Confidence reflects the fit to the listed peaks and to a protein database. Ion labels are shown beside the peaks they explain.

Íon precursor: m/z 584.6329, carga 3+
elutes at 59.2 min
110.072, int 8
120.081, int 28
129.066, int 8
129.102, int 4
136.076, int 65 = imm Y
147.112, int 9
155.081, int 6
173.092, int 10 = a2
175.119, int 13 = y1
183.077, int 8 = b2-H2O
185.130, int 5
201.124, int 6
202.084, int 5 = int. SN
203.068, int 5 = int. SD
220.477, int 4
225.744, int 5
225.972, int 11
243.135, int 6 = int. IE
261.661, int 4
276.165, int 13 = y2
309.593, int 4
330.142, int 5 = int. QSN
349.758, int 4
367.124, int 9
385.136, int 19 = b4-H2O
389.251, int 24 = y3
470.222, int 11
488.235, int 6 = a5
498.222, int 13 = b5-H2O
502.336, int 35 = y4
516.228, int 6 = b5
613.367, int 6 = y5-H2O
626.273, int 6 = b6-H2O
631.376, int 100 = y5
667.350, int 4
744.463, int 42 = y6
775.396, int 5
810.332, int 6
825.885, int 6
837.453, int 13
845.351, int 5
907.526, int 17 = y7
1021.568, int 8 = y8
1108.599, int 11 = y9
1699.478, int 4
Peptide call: EASDIQSNYIELLTR - 99%
Mods: none
Calculated monoisotopic mass: 1750.8737 Da
Mass error: +1.8 ppm
Share of listed intensity explained: 71%
Bond coverage: 10 of 14
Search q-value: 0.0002
Neutral mass: 1750.877 Da

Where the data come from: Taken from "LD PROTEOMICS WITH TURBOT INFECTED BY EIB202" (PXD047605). The specimen is from Scophthalmus maximus. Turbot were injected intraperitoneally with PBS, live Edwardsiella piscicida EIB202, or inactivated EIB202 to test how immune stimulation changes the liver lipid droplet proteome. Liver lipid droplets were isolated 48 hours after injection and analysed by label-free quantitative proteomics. Digestion was done with trypsin. Fragmentation by HCD; spectra measured on Q Exactive HF.